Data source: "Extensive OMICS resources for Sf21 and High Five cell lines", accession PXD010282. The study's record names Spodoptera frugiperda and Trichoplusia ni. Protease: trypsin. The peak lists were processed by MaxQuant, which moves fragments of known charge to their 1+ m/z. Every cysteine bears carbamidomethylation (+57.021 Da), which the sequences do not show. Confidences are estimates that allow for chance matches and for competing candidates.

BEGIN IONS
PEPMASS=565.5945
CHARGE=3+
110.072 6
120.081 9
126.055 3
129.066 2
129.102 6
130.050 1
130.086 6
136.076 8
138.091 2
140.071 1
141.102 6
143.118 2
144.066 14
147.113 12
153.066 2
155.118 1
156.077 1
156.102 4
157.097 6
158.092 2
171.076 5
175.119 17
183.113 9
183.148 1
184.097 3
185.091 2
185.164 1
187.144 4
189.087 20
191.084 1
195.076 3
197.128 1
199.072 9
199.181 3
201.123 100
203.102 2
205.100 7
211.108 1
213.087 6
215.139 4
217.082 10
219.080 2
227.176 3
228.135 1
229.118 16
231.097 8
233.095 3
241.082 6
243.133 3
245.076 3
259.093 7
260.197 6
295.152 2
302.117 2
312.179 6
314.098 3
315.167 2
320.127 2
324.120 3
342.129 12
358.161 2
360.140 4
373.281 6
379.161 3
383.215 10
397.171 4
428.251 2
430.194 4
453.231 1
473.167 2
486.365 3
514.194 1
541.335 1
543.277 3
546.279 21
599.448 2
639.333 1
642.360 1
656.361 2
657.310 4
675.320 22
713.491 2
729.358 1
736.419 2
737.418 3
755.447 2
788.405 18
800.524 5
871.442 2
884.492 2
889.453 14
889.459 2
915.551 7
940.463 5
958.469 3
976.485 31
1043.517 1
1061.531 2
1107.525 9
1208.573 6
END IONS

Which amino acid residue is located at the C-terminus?
Arginine, R.

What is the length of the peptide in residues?
14 residues long.

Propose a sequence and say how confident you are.
DLEETMSTLEYAHR (very high)

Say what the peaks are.
110.072 = immonium H, 136.076 = immonium Y, 158.092 = y1-NH3, 171.076 = ST-H2O internal, 175.119 = y1, 187.144 = TL-CO internal, 189.087 = ST internal, 191.084 = MS-CO internal, 197.128 = TL-H2O internal, 201.123 = a2, 203.102 = ET-CO internal, 205.100 = TM-CO internal, 211.108 = b2-H2O, 213.087 = ET-H2O internal, 215.139 = TL internal, 219.080 = MS internal, 229.118 = b2, 231.097 = ET internal, 233.095 = TM internal, 241.082 = EE-H2O internal, 243.133 = LE internal, 259.093 = EE internal, 295.152 = y2-NH3, 302.117 = TMS-H2O internal, 312.179 = y2, 320.127 = TMS internal, 342.129 = EET-H2O internal, 358.161 = b3, 360.140 = EET internal, 383.215 = y3, 546.279 = y4, 657.310 = y5-H2O, 675.320 = y5, 788.405 = y6, 871.442 = y7-H2O, 889.453 = y7, 958.469 = y8-H2O, 976.485 = y8, 1107.525 = y9, 1208.573 = y10

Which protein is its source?
Regulatory protein zeste (SFRICE_000716, A0A2H1WJI6, Spodoptera frugiperda), residues 336 to 349 (shared; other genes: 2).

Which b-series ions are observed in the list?
b2 and b3.

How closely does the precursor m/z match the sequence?
The deviation from the calculated m/z of 565.5945 is 0.0 ppm.

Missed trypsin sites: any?
No missed cleavages.